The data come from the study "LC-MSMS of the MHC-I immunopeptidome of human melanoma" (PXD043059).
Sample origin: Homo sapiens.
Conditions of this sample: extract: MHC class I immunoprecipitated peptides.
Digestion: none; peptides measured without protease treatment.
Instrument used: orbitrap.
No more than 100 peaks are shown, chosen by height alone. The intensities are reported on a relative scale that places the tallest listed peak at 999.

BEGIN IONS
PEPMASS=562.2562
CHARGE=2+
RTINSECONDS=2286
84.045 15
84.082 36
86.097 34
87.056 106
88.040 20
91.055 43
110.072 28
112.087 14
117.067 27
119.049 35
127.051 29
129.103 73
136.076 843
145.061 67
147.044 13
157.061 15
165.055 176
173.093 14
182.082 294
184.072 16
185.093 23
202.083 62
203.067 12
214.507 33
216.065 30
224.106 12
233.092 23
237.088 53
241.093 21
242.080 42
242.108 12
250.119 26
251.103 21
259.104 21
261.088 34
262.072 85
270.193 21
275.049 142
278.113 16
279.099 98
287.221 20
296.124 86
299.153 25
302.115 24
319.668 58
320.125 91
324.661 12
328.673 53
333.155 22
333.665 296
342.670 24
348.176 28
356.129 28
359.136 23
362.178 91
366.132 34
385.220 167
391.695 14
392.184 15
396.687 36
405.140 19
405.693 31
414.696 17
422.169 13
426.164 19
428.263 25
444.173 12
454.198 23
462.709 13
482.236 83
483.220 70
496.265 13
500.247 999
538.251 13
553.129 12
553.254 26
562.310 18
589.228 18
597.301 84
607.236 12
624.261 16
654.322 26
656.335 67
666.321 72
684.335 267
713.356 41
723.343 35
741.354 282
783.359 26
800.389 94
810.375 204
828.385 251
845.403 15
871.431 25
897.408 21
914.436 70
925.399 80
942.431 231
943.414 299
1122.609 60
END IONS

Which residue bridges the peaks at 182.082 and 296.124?
It works out to 114.042, which fits asparagine (N) (residue mass 114.043).

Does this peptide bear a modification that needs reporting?
No, none to report.

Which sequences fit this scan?
RLDDPSGSNY - 99%

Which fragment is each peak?
86.10 → immonium L/I
87.06 → immonium N
88.04 → immonium D
112.09 → immonium R-17
117.07 → int. SG-28
127.05 → int. SG-18
136.08 → immonium Y
145.06 → int. SG
182.08 → y(1)
184.07 → int. SN-18
185.09 → int. PS
202.08 → int. SN
241.09 → int. GSN-18
259.10 → int. GSN
270.19 → b(2)
278.11 → y(2)-18
279.10 → y(2)-17
296.12 → y(2)
299.15 → b(5)(2+)
333.67 → b(6)-18(2+)
342.67 → b(6)(2+)
362.18 → b(7)-18(2+)
366.13 → y(3)-17
385.22 → b(3)
405.69 → b(8)-18(2+)
414.70 → b(8)(2+)
422.17 → y(4)-18
462.71 → b(9)-18(2+)
482.24 → b(4)-18
483.22 → b(4)-17
500.25 → b(4)
553.25 → precursor-18(2+)
597.30 → b(5)
607.24 → y(6)-17
624.26 → y(6)
656.34 → a(6)
666.32 → b(6)-18
684.34 → b(6)
713.36 → a(7)
723.34 → b(7)-18
741.35 → b(7)
800.39 → a(8)
810.38 → b(8)-18
828.39 → b(8)
914.44 → a(9)
925.40 → b(9)-17
942.43 → b(9)

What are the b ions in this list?
b2, b3, b4, b5, b6, b7, b8 and b9.

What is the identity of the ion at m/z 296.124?
The peak at m/z 296.124 is the ion y(2), which here means the last 2 residues (NY), charge 1+.